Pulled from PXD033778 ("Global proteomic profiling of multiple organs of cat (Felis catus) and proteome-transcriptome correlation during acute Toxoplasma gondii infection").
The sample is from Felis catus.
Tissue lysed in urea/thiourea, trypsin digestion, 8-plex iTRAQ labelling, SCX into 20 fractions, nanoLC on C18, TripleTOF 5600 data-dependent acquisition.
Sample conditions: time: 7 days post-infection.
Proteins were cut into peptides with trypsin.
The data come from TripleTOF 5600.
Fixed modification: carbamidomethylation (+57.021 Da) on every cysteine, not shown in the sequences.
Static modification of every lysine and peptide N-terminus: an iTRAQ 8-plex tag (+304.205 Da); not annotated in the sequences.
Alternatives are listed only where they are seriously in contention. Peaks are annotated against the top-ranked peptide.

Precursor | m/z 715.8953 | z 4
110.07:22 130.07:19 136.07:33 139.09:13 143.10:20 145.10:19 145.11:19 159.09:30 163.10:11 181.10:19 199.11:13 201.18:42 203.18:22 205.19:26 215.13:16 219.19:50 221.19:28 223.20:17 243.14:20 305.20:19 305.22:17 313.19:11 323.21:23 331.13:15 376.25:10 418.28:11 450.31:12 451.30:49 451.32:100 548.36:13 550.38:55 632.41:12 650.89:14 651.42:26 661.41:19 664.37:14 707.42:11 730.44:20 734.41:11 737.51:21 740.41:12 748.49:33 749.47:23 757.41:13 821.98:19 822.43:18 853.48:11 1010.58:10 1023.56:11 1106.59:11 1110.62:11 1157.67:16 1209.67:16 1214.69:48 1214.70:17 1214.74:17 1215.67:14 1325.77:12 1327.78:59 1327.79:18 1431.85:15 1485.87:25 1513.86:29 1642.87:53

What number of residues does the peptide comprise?
17 residues.

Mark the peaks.
451.32 y1 +K, 550.38 y2 +V, 651.42 y3 +T, 748.49 y4 +P, 737.51 b1 +K, 1157.67 b5, 1214.70 b6 +G, 1327.78 b7 +L, 1513.86 b8 +W, 1642.87 b9 +E, 1485.87 a8

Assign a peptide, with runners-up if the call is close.
KGFSEGLWEIENNPTVK, probability 0.99